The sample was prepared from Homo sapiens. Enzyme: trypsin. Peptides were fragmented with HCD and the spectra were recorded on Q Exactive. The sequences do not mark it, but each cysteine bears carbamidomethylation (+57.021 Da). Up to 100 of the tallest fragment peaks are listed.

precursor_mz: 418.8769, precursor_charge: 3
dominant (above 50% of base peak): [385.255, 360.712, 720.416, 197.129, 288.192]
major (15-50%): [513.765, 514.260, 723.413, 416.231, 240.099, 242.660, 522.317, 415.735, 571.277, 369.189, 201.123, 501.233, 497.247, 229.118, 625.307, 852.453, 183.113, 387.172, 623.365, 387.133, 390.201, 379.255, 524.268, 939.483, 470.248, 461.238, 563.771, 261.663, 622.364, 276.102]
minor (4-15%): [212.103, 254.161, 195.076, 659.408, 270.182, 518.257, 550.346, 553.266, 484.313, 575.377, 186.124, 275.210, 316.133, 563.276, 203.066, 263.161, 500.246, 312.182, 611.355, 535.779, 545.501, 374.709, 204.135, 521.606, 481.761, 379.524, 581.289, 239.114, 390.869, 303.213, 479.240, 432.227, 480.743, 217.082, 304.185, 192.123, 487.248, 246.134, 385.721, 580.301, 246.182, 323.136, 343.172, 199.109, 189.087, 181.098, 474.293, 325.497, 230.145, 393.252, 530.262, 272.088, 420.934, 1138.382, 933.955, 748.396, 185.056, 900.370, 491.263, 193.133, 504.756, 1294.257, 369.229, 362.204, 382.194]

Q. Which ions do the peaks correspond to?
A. [(275.21, "y2"), (622.36, "y5"), (723.41, "y6"), (362.20, "y6^2+"), (852.45, "y7"), (939.48, "y8"), (470.25, "y8^2+"), (513.77, "y9^2+"), (571.28, "y10^2+"), (229.12, "b2"), (659.41, "y6-64"), (461.24, "y8-18^2+"), (481.76, "y9-64^2+"), (504.76, "y9-18^2+"), (201.12, "a2")]

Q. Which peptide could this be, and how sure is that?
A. LDSSETTM[Oxidation]VKK [probable]
Probably mixed in: RPDQQLQGEGK/3 at m/z 419.22, with y2 204.14, b2 254.16, b3 369.19, y4 390.20, b4 497.25, y5 518.26, b5 625.31